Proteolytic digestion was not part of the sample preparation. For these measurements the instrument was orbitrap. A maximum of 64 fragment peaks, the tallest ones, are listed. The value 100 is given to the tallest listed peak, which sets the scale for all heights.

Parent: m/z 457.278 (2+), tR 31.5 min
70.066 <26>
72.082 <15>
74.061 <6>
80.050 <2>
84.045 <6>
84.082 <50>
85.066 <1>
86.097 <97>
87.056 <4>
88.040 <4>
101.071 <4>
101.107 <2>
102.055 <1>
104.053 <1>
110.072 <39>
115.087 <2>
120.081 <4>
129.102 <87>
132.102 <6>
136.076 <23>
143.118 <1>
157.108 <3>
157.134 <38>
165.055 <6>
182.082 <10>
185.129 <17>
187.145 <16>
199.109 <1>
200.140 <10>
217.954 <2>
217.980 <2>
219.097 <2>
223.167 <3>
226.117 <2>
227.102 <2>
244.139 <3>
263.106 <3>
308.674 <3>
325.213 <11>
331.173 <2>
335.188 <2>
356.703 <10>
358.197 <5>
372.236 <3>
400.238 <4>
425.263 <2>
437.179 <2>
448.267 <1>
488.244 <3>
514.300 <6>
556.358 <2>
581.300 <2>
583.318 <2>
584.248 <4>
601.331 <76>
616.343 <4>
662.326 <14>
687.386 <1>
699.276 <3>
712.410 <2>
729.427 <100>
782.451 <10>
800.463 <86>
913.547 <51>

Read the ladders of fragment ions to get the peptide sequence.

The precursor at m/z 457.278, charge 2+, has a neutral mass of 912.541 Da.

With water plus a proton (19.018) as the starting point, the y ladder from the C-terminus reads:
y1 132.102: +113.084 = L/I
y3 358.197: +226.095 = maybe E + P; order not shown
y4 514.300: +156.103 = R
y5 601.331: +87.031 = S
y6 729.427: +128.096 = K
y7 800.463: +71.036 = A
From the last y ion to the intact peptide (MH+): 113.09 = L/I

b series | from N-terminus | start H+ (1.007):
b2 185.129: +184.122 = maybe A + L/I; order not shown
b? 556.358: +371.229 = unidentified residues
b? 782.451: +226.093 = maybe E + P; order not shown
The last b ion falls 113.09 short of MH+ minus water, which corresponds to L/I

Together the steps give LAKSR{226.093}L, with each open stretch written as its mass. I and L are not distinguished.

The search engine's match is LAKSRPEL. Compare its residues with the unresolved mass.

- PE: calculated 226.095, observed 226.093
Peptide mass: 912.539 Da (calculated).

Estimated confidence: confident
Ions assigned: 70.066 (imm(P)), 84.045 (imm(E-H2O)), 84.082 (imm(K-NH3)), 86.097 (imm(L/I)), 101.107 (imm(K)), 102.055 (imm(E)), 132.102 (y(1)+), 157.134 (a(2)+), 185.129 (b(2)+), 199.109 (internal-PE-CO), 200.140 (internal-AK), 227.102 (internal-PE), 244.139 (internal-SR), 356.703 (y(6)-NH3++), 358.197 (y(3)+), 372.236 (internal-KSR), 448.267 (prec-H2O++), 514.300 (y(4)+), 556.358 (b(5)+), 583.318 (y(5)-H2O+), 601.331 (y(5)+), 729.427 (y(6)+), 782.451 (b(7)+), 800.463 (y(7)+), 913.547 (prec+)